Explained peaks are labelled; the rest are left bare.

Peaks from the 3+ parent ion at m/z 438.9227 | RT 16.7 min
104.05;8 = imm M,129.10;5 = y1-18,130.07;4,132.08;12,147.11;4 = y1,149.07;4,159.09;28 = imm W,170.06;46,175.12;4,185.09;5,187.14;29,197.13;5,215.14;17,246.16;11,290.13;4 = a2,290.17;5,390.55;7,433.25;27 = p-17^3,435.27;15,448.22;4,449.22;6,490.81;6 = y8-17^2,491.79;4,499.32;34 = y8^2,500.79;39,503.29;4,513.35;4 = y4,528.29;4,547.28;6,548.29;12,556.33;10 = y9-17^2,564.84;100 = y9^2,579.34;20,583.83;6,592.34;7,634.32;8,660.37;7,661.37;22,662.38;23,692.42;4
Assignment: WMNTIRPLRK
P(correct): 90%
Molecular formula: C59H99N19O13S | Error: +5.5 ppm | Source protein: Large ribosomal subunit protein eL19 (rpl19e, Q6LXD5) | Position in protein: 94-103 | Measured neutral mass: 1313.746 Da

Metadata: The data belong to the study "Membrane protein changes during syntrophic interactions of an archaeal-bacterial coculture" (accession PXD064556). Organisms in this study: Nitratidesulfovibrio vulgaris str. Hildenborough and Methanococcus maripaludis S2. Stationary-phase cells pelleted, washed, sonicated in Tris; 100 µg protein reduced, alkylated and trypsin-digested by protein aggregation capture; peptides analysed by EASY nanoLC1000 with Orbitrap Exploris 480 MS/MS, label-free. Digest: trypsin. MS/MS on Orbitrap Exploris 480, fragmentation by HCD.